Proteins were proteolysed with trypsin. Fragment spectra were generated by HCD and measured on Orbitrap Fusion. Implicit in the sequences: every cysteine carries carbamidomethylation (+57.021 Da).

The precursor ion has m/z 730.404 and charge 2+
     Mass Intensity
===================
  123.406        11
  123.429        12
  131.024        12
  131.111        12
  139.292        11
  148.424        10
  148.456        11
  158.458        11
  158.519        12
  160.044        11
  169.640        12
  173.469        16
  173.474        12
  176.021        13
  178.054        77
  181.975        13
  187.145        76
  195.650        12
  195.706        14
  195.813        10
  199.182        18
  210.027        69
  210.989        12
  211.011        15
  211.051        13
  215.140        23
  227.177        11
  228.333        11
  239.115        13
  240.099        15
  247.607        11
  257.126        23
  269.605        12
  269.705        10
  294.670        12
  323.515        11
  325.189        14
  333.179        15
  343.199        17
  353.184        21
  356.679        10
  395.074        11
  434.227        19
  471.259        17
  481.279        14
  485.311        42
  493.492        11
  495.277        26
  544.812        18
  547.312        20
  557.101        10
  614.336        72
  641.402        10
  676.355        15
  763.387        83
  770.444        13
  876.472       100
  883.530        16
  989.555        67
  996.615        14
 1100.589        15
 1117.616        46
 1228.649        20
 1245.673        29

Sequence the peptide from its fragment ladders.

In neutral form, the 2+ precursor at m/z 730.404 has a mass of 1458.793 Da.

Here is the y series, read from the C-terminus and starting from water plus a proton (19.018):
y ion 333.179: +314.161 = possibly K + W
y ion 434.227: +101.048 = T
y ion 547.312: +113.085 = L/I
y ion 676.355: +129.043 = E
y ion 763.387: +87.032 = S
y ion 876.472: +113.085 = L/I
y ion 989.555: +113.083 = L/I
y ion 1117.616: +128.061 = Q
y ion 1245.673: +128.057 = Q
Last y ion to MH+: 214.13 = possibly L/I + T

b ladder, starting at 1.007 for a proton, read from the N-terminus:
b2 215.140: +214.133 = possibly L/I + T
b3 343.199: +128.059 = Q
b4 471.259: +128.060 = Q

These steps get as far as <214.133>QQLLSELT<314.161>, leaving the gaps open. L is written for L/I.

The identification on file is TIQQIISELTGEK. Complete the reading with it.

The gap of 214.133 is TI, calculated 214.132.
The gap of 314.161 is GEK, calculated 314.159.
The whole peptide comes to 1458.793 Da, against 1458.793 measured.

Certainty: 0.99
Annotation: 187.145 = a2; 199.182 = internal II-CO; 215.140 = b2; 227.177 = internal II; 257.126 = internal QQ; 325.189 = b3-H2O; 333.179 = y3; 343.199 = b3; 434.227 = y4; 471.259 = b4; 495.277 = y9^2; 547.312 = y5; 614.336 = y11-H2O^2; 676.355 = y6; 763.387 = y7; 876.472 = y8; 989.555 = y9; 1100.589 = y10-NH3; 1117.616 = y10; 1228.649 = y11-NH3; 1245.673 = y11